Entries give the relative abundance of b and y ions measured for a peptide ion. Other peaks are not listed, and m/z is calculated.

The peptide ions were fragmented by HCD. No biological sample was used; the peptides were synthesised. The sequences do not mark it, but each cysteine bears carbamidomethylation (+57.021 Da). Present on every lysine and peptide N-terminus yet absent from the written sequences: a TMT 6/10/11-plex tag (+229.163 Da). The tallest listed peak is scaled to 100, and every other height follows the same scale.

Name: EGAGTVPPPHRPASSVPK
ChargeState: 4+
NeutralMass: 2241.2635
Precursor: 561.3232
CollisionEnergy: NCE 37
msms:
- [237.168, 18, "y2(2+)"]
- [359.213, 6, "b1"]
- [376.276, 23, "y1"]
- [403.242, 2, "y9(3+)"]
- [416.234, 8, "b2"]
- [435.593, 4, "y10(3+)"]
- [467.944, 26, "y11(3+)"]
- [473.328, 61, "y2"]
- [487.271, 12, "b3"]
- [500.295, 17, "y12(3+)"]
- [535.830, 2, "y8(2+)"]
- [544.293, 27, "b4"]
- [604.359, 9, "y9(2+)"]
- [645.341, 100, "b5"]
- [652.885, 80, "y10(2+)"]
- [701.412, 98, "y11(2+)"]
- [744.409, 46, "b6"]
- [749.938, 82, "y12(2+)"]
- [792.428, 3, "b14(2+)"]
- [835.944, 2, "b15(2+)"]
- [914.551, 12, "y7"]
- [1304.764, 2, "y10"]

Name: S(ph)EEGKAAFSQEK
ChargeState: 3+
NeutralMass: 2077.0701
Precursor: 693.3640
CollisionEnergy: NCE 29
msms:
- [376.276, 79, "y1"]
- [397.169, 38, "b1"]
- [505.318, 28, "y2"]
- [526.211, 12, "b2"]
- [535.270, 47, "b5(2+)"]
- [570.789, 46, "b6(2+)"]
- [606.307, 67, "b7(2+)"]
- [633.377, 27, "y3"]
- [655.254, 21, "b3"]
- [679.841, 64, "b8(2+)"]
- [683.908, 39, "y8(2+)"]
- [712.419, 100, "y9(2+)"]
- [720.409, 55, "y4"]
- [776.940, 42, "y10(2+)"]
- [787.387, 13, "b10(2+)"]
- [841.462, 58, "y11(2+)"]
- [851.908, 22, "b11(2+)"]
- [867.477, 52, "y5"]
- [938.514, 30, "y6"]
- [1009.552, 18, "y7"]

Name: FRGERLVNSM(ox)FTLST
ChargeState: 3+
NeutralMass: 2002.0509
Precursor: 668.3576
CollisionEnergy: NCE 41
msms:
- [120.066, 100, "y1"]
- [207.098, 72, "y2"]
- [267.173, 4, "b2(2+)"]
- [295.684, 1, "b3(2+)"]
- [360.206, 7, "b4(2+)"]
- [377.239, 7, "b1"]
- [438.256, 16, "b5(2+)"]
- [494.798, 5, "b6(2+)"]
- [533.340, 7, "b2"]
- [544.332, 14, "b7(2+)"]
- [590.361, 2, "b3"]
- [601.354, 27, "b8(2+)"]
- [644.870, 51, "b9(2+)"]
- [718.388, 41, "b10(2+)"]
- [719.404, 17, "b4"]
- [791.922, 9, "b11(2+)"]
- [842.446, 7, "b12(2+)"]

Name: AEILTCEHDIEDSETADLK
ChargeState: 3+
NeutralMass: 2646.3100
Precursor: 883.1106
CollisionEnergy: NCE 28
msms:
- [301.207, 2, "b1"]
- [376.276, 19, "y1"]
- [430.250, 4, "b2"]
- [489.360, 30, "y2"]
- [543.334, 4, "b3"]
- [592.303, 21, "b8(2+)"]
- [604.387, 17, "y3"]
- [649.816, 100, "b9(2+)"]
- [656.418, 6, "b4"]
- [675.424, 17, "y4"]
- [706.358, 41, "b10(2+)"]
- [770.879, 43, "b11(2+)"]
- [776.472, 27, "y5"]
- [801.396, 10, "y12(2+)"]
- [828.393, 49, "b12(2+)"]
- [871.909, 12, "b13(2+)"]
- [905.514, 10, "y6"]
- [917.496, 4, "b6"]
- [936.430, 21, "b14(2+)"]
- [945.933, 2, "y14(2+)"]
- [986.954, 10, "b15(2+)"]
- [992.546, 21, "y7"]
- [996.457, 2, "y15(2+)"]
- [1022.473, 6, "b16(2+)"]
- [1046.539, 15, "b7"]
- [1052.999, 2, "y16(2+)"]
- [1079.986, 19, "b17(2+)"]
- [1107.573, 20, "y8"]
- [1136.528, 6, "b18(2+)"]
- [1183.598, 3, "b8"]
- [1236.616, 23, "y9"]
- [1349.700, 11, "y10"]
- [1464.727, 6, "y11"]

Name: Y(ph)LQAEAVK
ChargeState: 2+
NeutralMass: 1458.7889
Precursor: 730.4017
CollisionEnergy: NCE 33
msms:
- [376.276, 100, "y1"]
- [473.200, 60, "b1"]
- [475.344, 30, "y2"]
- [546.381, 49, "y3"]
- [586.284, 29, "b2"]
- [675.424, 36, "y4"]
- [714.343, 45, "b3"]
- [746.461, 46, "y5"]
- [785.380, 27, "b4"]
- [874.520, 28, "y6"]
- [914.422, 44, "b5"]
- [985.459, 36, "b6"]
- [987.604, 29, "y7"]
- [1084.528, 40, "b7"]

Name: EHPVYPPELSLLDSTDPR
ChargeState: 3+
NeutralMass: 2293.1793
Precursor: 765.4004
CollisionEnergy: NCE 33
msms:
- [175.119, 4, "y1"]
- [248.639, 1, "b2(2+)"]
- [272.172, 100, "y2"]
- [297.166, 3, "b3(2+)"]
- [346.700, 15, "b4(2+)"]
- [359.213, 4, "b1"]
- [428.232, 12, "b5(2+)"]
- [476.758, 3, "b6(2+)"]
- [496.272, 24, "b2"]
- [575.278, 4, "y5"]
- [589.806, 3, "b8(2+)"]
- [593.324, 2, "b3"]
- [646.348, 1, "b9(2+)"]
- [689.864, 2, "b10(2+)"]
- [690.305, 4, "y6"]
- [692.393, 14, "b4"]
- [720.372, 8, "y13(2+)"]
- [803.389, 4, "y7"]
- [855.456, 19, "b5"]
- [916.473, 1, "y8"]
- [1003.505, 3, "y9"]
- [1116.589, 1, "y10"]
- [1342.685, 4, "y12"]
- [1439.738, 2, "y13"]

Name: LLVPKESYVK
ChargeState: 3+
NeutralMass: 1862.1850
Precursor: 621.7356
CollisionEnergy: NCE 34
msms:
- [343.254, 27, "b1"]
- [376.276, 14, "y1"]
- [456.338, 30, "b2"]
- [475.344, 9, "y2"]
- [505.362, 7, "b5(2+)"]
- [555.407, 40, "b3"]
- [569.884, 19, "b6(2+)"]
- [606.374, 3, "y6(2+)"]
- [613.400, 11, "b7(2+)"]
- [638.407, 5, "y3"]
- [654.900, 100, "y7(2+)"]
- [694.931, 9, "b8(2+)"]
- [704.434, 25, "y8(2+)"]
- [725.440, 11, "y4"]
- [744.466, 10, "b9(2+)"]
- [760.976, 25, "y9(2+)"]
- [1308.793, 4, "y7"]

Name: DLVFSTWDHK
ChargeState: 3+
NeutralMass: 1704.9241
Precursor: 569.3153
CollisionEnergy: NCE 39
msms:
- [257.171, 95, "y2(2+)"]
- [314.684, 31, "y3(2+)"]
- [345.197, 28, "b1"]
- [376.276, 100, "y1"]
- [407.724, 13, "y4(2+)"]
- [458.281, 50, "b2"]
- [501.764, 3, "y6(2+)"]
- [513.335, 77, "y2"]
- [557.350, 78, "b3"]
- [575.298, 2, "y7(2+)"]
- [628.362, 29, "y3"]
- [665.835, 2, "b9(2+)"]
- [704.418, 27, "b4"]
- [791.450, 17, "b5"]
- [814.441, 8, "y4"]
- [892.498, 9, "b6"]
- [915.489, 3, "y5"]
- [1002.521, 3, "y6"]
- [1149.589, 2, "y7"]
- [1193.604, 7, "b8"]

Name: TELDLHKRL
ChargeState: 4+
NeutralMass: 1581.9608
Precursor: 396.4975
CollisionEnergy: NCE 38
msms:
- [132.102, 2, "y1"]
- [261.511, 20, "y4(3+)"]
- [288.203, 5, "y2"]
- [299.206, 5, "y5(3+)"]
- [323.234, 20, "y3(2+)"]
- [331.218, 55, "b1"]
- [391.764, 90, "y4(2+)"]
- [448.306, 47, "y5(2+)"]
- [460.260, 100, "b2"]
- [505.819, 57, "y6(2+)"]
- [562.361, 7, "y7(2+)"]
- [573.345, 14, "b3"]
- [688.371, 35, "b4"]
- [801.456, 3, "b5"]